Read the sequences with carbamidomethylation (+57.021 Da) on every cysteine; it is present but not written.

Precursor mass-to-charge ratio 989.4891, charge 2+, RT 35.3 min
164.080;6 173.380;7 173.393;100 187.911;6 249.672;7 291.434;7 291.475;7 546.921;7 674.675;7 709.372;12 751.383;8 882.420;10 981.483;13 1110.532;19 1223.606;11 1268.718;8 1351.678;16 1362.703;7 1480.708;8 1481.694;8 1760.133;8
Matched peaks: 751.383 (y7) | 882.420 (y8) | 981.483 (y9) | 1110.532 (y10) | 1223.606 (y11) | 1351.678 (y12) | 1480.708 (y13)
Rank 1: AIAGNAEQLQ(deam)VMYGVAGER
Est. probability: 90%
PTMs: deamidation on Q10
Molecular formula: C84H136N24O29S
Error: +0.5 ppm
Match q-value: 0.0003
Source protein: Trehalase (FEAC_05640, A0A0D8FX71)
Location: 293-311
Neutral mass: 1976.964 Da
Order not fixed by the main ion series: A1-A6, Y13-R19

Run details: organism=Ferrimicrobium acidiphilum DSM 19497. Conditions of this sample: run type: fraction series; strain: DSM 19497; material: cells; fraction: basic reverse phase fraction 08. The digest was prepared with trypsin. Measured on Orbitrap Fusion (HCD).